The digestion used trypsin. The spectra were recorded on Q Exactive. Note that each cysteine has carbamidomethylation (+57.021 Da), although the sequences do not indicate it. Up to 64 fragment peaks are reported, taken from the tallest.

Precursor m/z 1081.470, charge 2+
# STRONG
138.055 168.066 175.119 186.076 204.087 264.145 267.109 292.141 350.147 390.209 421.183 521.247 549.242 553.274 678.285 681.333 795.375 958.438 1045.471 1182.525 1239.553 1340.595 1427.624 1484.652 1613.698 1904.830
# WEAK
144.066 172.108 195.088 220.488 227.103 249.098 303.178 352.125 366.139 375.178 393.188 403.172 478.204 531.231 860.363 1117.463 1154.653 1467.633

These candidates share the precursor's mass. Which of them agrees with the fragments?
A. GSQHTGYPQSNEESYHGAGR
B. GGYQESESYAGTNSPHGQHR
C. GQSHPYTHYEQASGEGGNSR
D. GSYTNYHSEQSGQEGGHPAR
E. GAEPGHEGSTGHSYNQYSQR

The answer is GAEPGHEGSTGHSYNQYSQR, option E. How many b and y ions does each candidate match? 2 for A, 1 for B, 1 for C, 1 for D and 18 for E.

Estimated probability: 0.99
Ions assigned:
y1+: 175.119
y2+: 303.178
y3+: 390.209
y4+: 553.274
y5+: 681.333
y6+: 795.375
y7+: 958.438
y8+: 1045.471
y9+: 1182.525
y10+: 1239.553
y11+: 1340.595
y12+: 1427.624
y13+: 1484.652
y14+: 1613.698
y17+: 1904.830
b6+: 549.242
b7+: 678.285
b12+: 1117.463
y13-NH3+: 1467.633
b6-H2O+: 531.231
a6+: 521.247
internal GH: 195.088
internal EP: 227.103
internal HE-H2O: 249.098
internal HE: 267.109
internal PGH: 292.141
internal EPGH: 421.183
internal PGHEG: 478.204